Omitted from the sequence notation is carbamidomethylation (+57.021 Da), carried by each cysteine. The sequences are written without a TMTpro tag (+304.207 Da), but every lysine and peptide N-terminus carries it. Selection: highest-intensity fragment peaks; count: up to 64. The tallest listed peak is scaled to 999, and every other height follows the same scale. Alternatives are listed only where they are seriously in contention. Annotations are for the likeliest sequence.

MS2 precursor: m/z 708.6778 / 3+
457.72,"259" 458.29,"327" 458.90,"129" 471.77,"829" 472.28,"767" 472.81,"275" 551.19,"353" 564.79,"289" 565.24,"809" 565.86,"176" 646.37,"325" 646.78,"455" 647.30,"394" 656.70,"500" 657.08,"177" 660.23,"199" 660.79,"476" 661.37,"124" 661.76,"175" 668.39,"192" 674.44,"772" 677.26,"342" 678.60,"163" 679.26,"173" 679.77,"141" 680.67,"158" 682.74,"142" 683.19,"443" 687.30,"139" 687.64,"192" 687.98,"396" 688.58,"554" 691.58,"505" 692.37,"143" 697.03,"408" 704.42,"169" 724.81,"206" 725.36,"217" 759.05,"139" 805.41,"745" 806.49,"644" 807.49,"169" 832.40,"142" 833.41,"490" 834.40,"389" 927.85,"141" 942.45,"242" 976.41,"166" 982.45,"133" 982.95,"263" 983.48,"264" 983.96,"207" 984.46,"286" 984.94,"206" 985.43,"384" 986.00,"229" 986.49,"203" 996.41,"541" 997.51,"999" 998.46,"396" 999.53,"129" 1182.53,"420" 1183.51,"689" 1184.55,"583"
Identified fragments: 647.30: y5, 704.42: y6, 833.41: y7, 996.41: y8, 1182.53: y9, 660.79: y10(2+), 724.81: y12(2+), 805.41: b6, 942.45: b7, 471.77: b7(2+), 565.24: b8(2+), 646.78: b9(2+), 759.05: b12-H2O(2+)
Top candidate: GSVEGAHWYEGGQWTR
Est. probability: 0.90
PTMs: only the fixed ones; Formula: C89[13C]7H135N25[15N]2O28; Precursor mass error: -1.4 ppm; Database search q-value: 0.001; Protein's organism: Streptomyces formicae; Observed mass: 2123.012 Da

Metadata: The biological material was derived from Streptomyces formicae. Experimental condition: material: whole-cell biomass; medium: SFM agar; time: 5 days growth. Digestion protease: trypsin. MS2 spectra: CID, acquired on Orbitrap Eclipse. MS2 resolution: low (0.5 m/z tolerance).